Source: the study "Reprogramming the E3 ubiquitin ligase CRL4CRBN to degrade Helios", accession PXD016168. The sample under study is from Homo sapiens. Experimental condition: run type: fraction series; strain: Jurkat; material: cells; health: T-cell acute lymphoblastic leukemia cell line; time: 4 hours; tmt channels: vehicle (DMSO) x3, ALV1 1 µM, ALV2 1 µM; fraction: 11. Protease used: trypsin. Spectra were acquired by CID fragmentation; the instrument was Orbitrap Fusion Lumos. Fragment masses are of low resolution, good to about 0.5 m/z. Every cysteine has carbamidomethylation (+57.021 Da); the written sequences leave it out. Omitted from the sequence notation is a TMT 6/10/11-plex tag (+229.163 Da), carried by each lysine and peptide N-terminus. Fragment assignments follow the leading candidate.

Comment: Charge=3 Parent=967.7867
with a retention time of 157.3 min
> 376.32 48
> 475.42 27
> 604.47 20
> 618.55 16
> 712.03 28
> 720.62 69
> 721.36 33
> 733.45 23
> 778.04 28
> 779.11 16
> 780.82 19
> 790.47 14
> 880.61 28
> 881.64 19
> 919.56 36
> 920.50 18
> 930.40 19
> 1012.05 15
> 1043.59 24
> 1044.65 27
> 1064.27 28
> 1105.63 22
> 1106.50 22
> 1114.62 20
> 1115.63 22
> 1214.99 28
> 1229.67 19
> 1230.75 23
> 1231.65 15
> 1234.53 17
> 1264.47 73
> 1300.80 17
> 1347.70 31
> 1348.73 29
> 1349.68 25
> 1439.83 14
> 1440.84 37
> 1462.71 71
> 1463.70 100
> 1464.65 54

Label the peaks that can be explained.
376.32: y1+ +K | 475.42: y2+ +V | 604.47: y3+ +E | 733.45: y4+ +E | 880.61: y5+ +M(+15.99) | 1043.59: y6+ +Y | 1114.62: y7+ +A | 1229.67: y8+ +D | 1439.83: y10+ +PL | 720.62: y10++ | 778.04: y11++ +D | 790.47: b5+ | 919.56: b6+ +E | 1105.63: b8+ +GE | 1234.53: b9+ +E | 1347.70: b10+ +L | 1462.71: b11+ +D | 780.82: b12++ +P | 930.40: b15++ +LDA | 881.64: y5+ M+1 | 920.50: b6+ M+1 | 1348.73: b10+ M+1

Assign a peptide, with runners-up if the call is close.
EGNEMEGEELDPLDAYM(+15.99)EEVK (confidence 0.99)

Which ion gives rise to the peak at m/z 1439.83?
m/z 1439.83: y10+, the last 10 residues (PLDAYMEEVK), charge 1+.